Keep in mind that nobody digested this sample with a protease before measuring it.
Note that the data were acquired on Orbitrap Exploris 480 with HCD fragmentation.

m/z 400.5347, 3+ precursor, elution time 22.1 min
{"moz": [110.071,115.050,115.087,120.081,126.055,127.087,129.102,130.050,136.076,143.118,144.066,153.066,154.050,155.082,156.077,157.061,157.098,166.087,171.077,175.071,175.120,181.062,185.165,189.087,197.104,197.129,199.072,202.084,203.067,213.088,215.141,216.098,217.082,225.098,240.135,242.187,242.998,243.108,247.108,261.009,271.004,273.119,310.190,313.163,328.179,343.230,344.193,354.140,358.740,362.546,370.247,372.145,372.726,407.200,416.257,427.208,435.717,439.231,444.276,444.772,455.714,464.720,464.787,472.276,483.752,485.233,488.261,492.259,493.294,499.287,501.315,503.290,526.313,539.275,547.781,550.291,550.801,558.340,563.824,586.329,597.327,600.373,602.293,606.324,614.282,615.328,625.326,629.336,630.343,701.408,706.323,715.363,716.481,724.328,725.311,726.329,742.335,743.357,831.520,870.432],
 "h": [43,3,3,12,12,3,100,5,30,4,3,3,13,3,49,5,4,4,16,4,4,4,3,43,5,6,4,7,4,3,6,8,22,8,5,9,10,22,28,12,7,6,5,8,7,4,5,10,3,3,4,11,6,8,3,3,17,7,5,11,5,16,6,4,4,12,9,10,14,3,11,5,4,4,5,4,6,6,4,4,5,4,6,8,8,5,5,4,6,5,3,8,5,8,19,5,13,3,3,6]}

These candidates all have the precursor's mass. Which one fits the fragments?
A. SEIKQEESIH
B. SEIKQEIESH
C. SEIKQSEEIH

Pick B, SEIKQEIESH. Count the b and y ions that match: 10 for A, 12 for B and 8 for C.

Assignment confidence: firm, 99%
Explained peaks: 110.071 = imm H | 156.077 = y1 | 189.087 = a2 | 199.072 = b2-H2O | 217.082 = b2 | 225.098 = y2-H2O | 243.108 = y2 | 354.140 = y3-H2O | 370.247 = int. IKQ | 372.145 = y3 | 427.208 = y7-NH3++ | 435.717 = y7++ | 483.752 = y8-NH3++ | 485.233 = y4 | 492.259 = y8++ | 499.287 = int. EIKQ | 547.781 = y9-H2O++ | 586.329 = b5 | 614.282 = y5 | 715.363 = b6 | 724.328 = y6-H2O | 725.311 = y6-NH3 | 742.335 = y6 | 870.432 = y7